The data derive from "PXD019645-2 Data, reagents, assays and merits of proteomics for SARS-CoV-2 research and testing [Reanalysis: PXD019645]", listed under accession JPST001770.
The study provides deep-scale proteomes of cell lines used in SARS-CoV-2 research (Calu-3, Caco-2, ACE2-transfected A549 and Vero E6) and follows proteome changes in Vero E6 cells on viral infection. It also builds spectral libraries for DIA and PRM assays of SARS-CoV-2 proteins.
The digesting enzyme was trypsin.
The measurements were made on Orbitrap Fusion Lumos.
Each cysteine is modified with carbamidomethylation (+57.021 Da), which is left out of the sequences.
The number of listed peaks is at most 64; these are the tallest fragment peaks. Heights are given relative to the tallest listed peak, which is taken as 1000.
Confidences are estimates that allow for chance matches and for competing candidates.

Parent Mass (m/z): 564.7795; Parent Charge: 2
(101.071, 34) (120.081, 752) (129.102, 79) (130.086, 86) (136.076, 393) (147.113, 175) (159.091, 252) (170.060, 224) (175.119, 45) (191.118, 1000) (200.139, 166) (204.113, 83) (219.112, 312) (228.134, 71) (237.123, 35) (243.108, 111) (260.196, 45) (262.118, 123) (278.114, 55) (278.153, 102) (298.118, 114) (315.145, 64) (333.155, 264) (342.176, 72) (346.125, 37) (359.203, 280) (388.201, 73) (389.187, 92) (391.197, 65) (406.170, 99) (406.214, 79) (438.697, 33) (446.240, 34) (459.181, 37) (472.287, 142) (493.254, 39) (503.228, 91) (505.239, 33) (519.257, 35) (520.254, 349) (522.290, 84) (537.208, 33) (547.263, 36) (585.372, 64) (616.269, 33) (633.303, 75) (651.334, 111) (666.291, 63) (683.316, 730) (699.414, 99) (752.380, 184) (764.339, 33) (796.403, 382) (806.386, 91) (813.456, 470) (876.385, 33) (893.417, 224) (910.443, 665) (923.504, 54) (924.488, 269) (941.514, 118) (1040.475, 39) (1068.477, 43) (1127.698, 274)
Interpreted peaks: y(1)+ +K at 147.113 | y(2)+ +M at 278.153 | y(3)+ +Q at 406.214 | y(4)+ +N at 520.254 | y(5)+ +Y at 683.316 | y(6)+ +L at 796.403 | y(7)+ +N at 910.443 | b(2)+ +AF at 219.112 | b(3)+ +N at 333.155 | b(4)+ +L at 446.240 | y(1)-H2O+ at 129.102 | y(1)-NH3+ at 130.086 | y(3)-H2O+ at 388.201 | y(3)-NH3+ at 389.187 | y(4)-NH3+ at 503.228 | y(5)-NH3+ at 666.291 | y(7)-NH3+ at 893.417 | b(3)-H2O+ at 315.145 | a(2)+ at 191.118 | NL-CO internal at 200.139 | NL internal at 228.134 | NQ internal at 243.108 | FN internal at 262.118 | YN internal at 278.114 | NLY internal at 391.197 | YNQ internal at 406.170 | NLYN internal at 505.239 | LYNQ internal at 519.257 | YNQM internal at 537.208 | immonium Q at 101.071 | immonium F at 120.081 | immonium Y at 136.076
Best candidate: AFNLYNQMK (prob. 0.99)
Modified residues: none
Elemental formula: C51H77N13O14S
Intensity explained: 66%
Bonds covered: 7 of 8
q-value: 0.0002
Stretches of unproven order: A1-F2